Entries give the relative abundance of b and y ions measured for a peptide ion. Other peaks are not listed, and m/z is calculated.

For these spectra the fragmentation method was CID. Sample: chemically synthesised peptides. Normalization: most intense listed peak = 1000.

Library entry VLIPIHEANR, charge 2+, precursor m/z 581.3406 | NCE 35
m/z 175.119 intensiteit 36 [y1], m/z 213.160 intensiteit 217 [b2], m/z 289.162 intensiteit 16 [y2], m/z 313.654 intensiteit 104 [y5^2]
m/z 326.244 intensiteit 98 [b3], m/z 337.223 intensiteit 13 [b6^2], m/z 360.199 intensiteit 43 [y3], m/z 370.196 intensiteit 24 [y6^2]
m/z 418.722 intensiteit 832 [y7^2], m/z 423.297 intensiteit 26 [b4], m/z 437.263 intensiteit 27 [b8^2], m/z 475.264 intensiteit 431 [y8^2]
m/z 489.242 intensiteit 143 [y4], m/z 494.285 intensiteit 15 [b9^2], m/z 536.381 intensiteit 58 [b5], m/z 626.300 intensiteit 108 [y5]
m/z 673.440 intensiteit 26 [b6], m/z 739.385 intensiteit 72 [y6], m/z 802.482 intensiteit 109 [b7], m/z 836.437 intensiteit 1000 [y7]
m/z 873.519 intensiteit 82 [b8], m/z 949.521 intensiteit 68 [y8], m/z 987.562 intensiteit 43 [b9]

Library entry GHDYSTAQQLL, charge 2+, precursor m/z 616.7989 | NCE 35
m/z 195.088 intensiteit 2 [b2], m/z 245.186 intensiteit 61 [y2], m/z 310.115 intensiteit 5 [b3], m/z 331.132 intensiteit 1 [b6^2]
m/z 366.651 intensiteit 3 [b7^2], m/z 373.245 intensiteit 48 [y3], m/z 430.680 intensiteit 16 [b8^2], m/z 473.178 intensiteit 37 [b4]
m/z 494.710 intensiteit 87 [b9^2], m/z 501.303 intensiteit 52 [y4], m/z 551.252 intensiteit 1000 [b10^2], m/z 560.210 intensiteit 50 [b5]
m/z 572.340 intensiteit 27 [y5], m/z 588.288 intensiteit 13 [y10^2], m/z 661.258 intensiteit 31 [b6], m/z 673.388 intensiteit 33 [y6]
m/z 732.295 intensiteit 97 [b7], m/z 760.420 intensiteit 22 [y7], m/z 860.353 intensiteit 123 [b8], m/z 923.483 intensiteit 4 [y8]
m/z 988.412 intensiteit 184 [b9], m/z 1038.510 intensiteit 4 [y9], m/z 1101.496 intensiteit 16 [b10]

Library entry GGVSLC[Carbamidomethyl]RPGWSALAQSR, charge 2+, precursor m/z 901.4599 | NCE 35
m/z 262.151 intensiteit 6 [y2], m/z 301.151 intensiteit 28 [b4], m/z 390.210 intensiteit 16 [y3], m/z 414.213 intensiteit 52 [b8^2]
m/z 414.235 intensiteit 52 [b5], m/z 461.247 intensiteit 63 [y4], m/z 488.254 intensiteit 20 [y9^2], m/z 536.780 intensiteit 14 [y10^2]
m/z 574.265 intensiteit 87 [b6], m/z 574.331 intensiteit 87 [y5], m/z 579.280 intensiteit 19 [b11^2], m/z 614.798 intensiteit 88 [b12^2]
m/z 614.831 intensiteit 88 [y11^2], m/z 645.368 intensiteit 77 [y6], m/z 671.340 intensiteit 22 [b13^2], m/z 694.846 intensiteit 65 [y12^2]
m/z 730.366 intensiteit 324 [b7], m/z 732.400 intensiteit 183 [y7], m/z 751.388 intensiteit 93 [y13^2], m/z 794.904 intensiteit 103 [y14^2]
m/z 814.404 intensiteit 66 [b16^2], m/z 827.419 intensiteit 75 [b8], m/z 844.438 intensiteit 134 [y15^2], m/z 872.949 intensiteit 147 [y16^2]
m/z 884.441 intensiteit 580 [b9], m/z 918.479 intensiteit 44 [y8], m/z 975.501 intensiteit 67 [y9], m/z 1070.520 intensiteit 81 [b10]
m/z 1072.553 intensiteit 1000 [y10], m/z 1157.552 intensiteit 52 [b11], m/z 1228.589 intensiteit 80 [b12], m/z 1228.655 intensiteit 80 [y11]
m/z 1341.673 intensiteit 170 [b13], m/z 1388.685 intensiteit 7 [y12], m/z 1412.710 intensiteit 140 [b14], m/z 1501.769 intensiteit 10 [y13]
m/z 1540.769 intensiteit 63 [b15], m/z 1627.801 intensiteit 145 [b16]

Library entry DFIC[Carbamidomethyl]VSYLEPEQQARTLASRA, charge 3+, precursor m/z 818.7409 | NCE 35
m/z 246.156 intensiteit 1 [y2], m/z 259.158 intensiteit 1 [y5^2], m/z 263.103 intensiteit 45 [b2], m/z 309.682 intensiteit 1 [y6^2]
m/z 333.188 intensiteit 4 [y3], m/z 376.187 intensiteit 46 [b3], m/z 387.733 intensiteit 11 [y7^2], m/z 404.225 intensiteit 7 [y4]
m/z 423.251 intensiteit 10 [y8^2], m/z 487.281 intensiteit 5 [y9^2], m/z 517.309 intensiteit 3 [y5], m/z 536.217 intensiteit 50 [b4]
m/z 551.310 intensiteit 10 [y10^2], m/z 615.831 intensiteit 5 [y11^2], m/z 618.357 intensiteit 9 [y6], m/z 635.286 intensiteit 93 [b5]
m/z 664.357 intensiteit 275 [y12^2], m/z 722.318 intensiteit 49 [b6], m/z 728.879 intensiteit 442 [y13^2], m/z 774.458 intensiteit 46 [y7]
m/z 785.421 intensiteit 427 [y14^2], m/z 866.952 intensiteit 353 [y15^2], m/z 885.381 intensiteit 33 [b7], m/z 910.469 intensiteit 1000 [y16^2]
m/z 960.003 intensiteit 388 [y17^2], m/z 969.457 intensiteit 6 [b16^2], m/z 973.554 intensiteit 2 [y9], m/z 998.465 intensiteit 81 [b8]
m/z 1025.999 intensiteit 10 [b17^2], m/z 1040.018 intensiteit 804 [y18^2], m/z 1061.517 intensiteit 8 [b18^2], m/z 1096.560 intensiteit 189 [y19^2]
m/z 1101.612 intensiteit 8 [y10], m/z 1105.033 intensiteit 3 [b19^2], m/z 1127.508 intensiteit 70 [b9], m/z 1224.561 intensiteit 1 [b10]
m/z 1230.655 intensiteit 1 [y11], m/z 1327.708 intensiteit 1 [y12], m/z 1353.603 intensiteit 1 [b11], m/z 1456.750 intensiteit 1 [y13]
m/z 1481.662 intensiteit 1 [b12], m/z 1609.720 intensiteit 1 [b13], m/z 1680.757 intensiteit 1 [b14], m/z 1836.859 intensiteit 1 [b15]

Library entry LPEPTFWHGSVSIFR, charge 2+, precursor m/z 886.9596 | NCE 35
m/z 322.187 intensiteit 41 [y2], m/z 340.187 intensiteit 26 [b3], m/z 383.216 intensiteit 16 [y7^2], m/z 435.271 intensiteit 12 [y3]
m/z 437.239 intensiteit 3 [b4], m/z 451.746 intensiteit 27 [y8^2], m/z 522.303 intensiteit 62 [y4], m/z 533.261 intensiteit 6 [b9^2]
m/z 538.287 intensiteit 13 [b5], m/z 544.785 intensiteit 23 [y9^2], m/z 576.777 intensiteit 2 [b10^2], m/z 618.320 intensiteit 26 [y10^2]
m/z 621.372 intensiteit 28 [y5], m/z 626.311 intensiteit 6 [b11^2], m/z 668.844 intensiteit 25 [y11^2], m/z 685.356 intensiteit 41 [b6]
m/z 708.404 intensiteit 177 [y6], m/z 717.370 intensiteit 1000 [y12^2], m/z 726.370 intensiteit 13 [b13^2], m/z 765.425 intensiteit 324 [y7]
m/z 781.891 intensiteit 111 [y13^2], m/z 830.418 intensiteit 371 [y14^2], m/z 871.435 intensiteit 52 [b7], m/z 902.484 intensiteit 332 [y8]
m/z 1008.494 intensiteit 98 [b8], m/z 1065.515 intensiteit 15 [b9], m/z 1088.564 intensiteit 263 [y9], m/z 1152.547 intensiteit 15 [b10]
m/z 1235.632 intensiteit 74 [y10], m/z 1251.616 intensiteit 34 [b11], m/z 1336.680 intensiteit 26 [y11], m/z 1338.648 intensiteit 15 [b12]
m/z 1433.732 intensiteit 158 [y12], m/z 1451.732 intensiteit 16 [b13], m/z 1562.775 intensiteit 61 [y13], m/z 1598.800 intensiteit 23 [b14]
m/z 1659.828 intensiteit 1 [y14]

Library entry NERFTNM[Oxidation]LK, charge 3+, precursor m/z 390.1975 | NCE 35
m/z 147.113 intensiteit 138 [y1], m/z 200.601 intensiteit 29 [b3^2], m/z 204.120 intensiteit 4 [y3^2], m/z 244.093 intensiteit 128 [b2]
m/z 260.197 intensiteit 253 [y2], m/z 261.141 intensiteit 63 [y4^2], m/z 274.135 intensiteit 37 [b4^2], m/z 311.665 intensiteit 98 [y5^2]
m/z 324.659 intensiteit 138 [b5^2], m/z 381.680 intensiteit 220 [b6^2], m/z 400.194 intensiteit 46 [b3], m/z 407.232 intensiteit 169 [y3]
m/z 455.198 intensiteit 56 [b7^2], m/z 463.250 intensiteit 767 [y7^2], m/z 511.740 intensiteit 349 [b8^2], m/z 521.275 intensiteit 1000 [y4]
m/z 527.771 intensiteit 477 [y8^2], m/z 547.262 intensiteit 103 [b4], m/z 622.323 intensiteit 84 [y5], m/z 648.310 intensiteit 33 [b5]
m/z 769.391 intensiteit 25 [y6], m/z 909.388 intensiteit 7 [b7]